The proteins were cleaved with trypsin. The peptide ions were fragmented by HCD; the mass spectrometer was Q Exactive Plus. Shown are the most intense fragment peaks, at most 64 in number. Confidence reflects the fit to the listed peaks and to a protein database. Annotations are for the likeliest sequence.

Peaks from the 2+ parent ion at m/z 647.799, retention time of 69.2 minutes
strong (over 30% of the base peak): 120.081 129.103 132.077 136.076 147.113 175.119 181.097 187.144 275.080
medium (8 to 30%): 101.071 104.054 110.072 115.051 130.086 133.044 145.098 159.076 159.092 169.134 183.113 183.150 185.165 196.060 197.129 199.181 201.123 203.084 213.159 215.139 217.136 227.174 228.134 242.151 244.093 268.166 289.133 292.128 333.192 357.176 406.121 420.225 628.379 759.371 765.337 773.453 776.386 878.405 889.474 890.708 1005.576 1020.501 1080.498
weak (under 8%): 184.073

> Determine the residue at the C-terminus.
K (lysine).

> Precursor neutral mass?
Subtract 1.00728 from the m/z and multiply the result by 2: 1293.583 Da.

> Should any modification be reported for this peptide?
Yes, the peptide bears carbamidomethylation on C2.

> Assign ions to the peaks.
y1 = 147.113 | y2 = 333.192 | y3 = 420.225 | y6 = 776.386 | y7 = 889.474 | y8 = 1020.501 | b2 = 275.080 | b3 = 406.121 | y1-H2O = 129.103 | y1-NH3 = 130.086 | y6-NH3 = 759.371 | IQD internal = 357.176 | imm. Q = 101.071 | imm. M = 104.054 | imm. C(cam) = 133.044 | imm. W = 159.092

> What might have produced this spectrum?
NC(cam)MIQDLSWK (very high, 99%)

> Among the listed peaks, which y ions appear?
y1, y2, y3, y6, y7 and y8.

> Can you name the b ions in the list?
b2 and b3.

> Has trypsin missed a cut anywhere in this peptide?
Count: 0.

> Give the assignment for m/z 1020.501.
The peak at m/z 1020.501 belongs to y8, i.e. the last 8 residues (MIQDLSWK), charge 1+.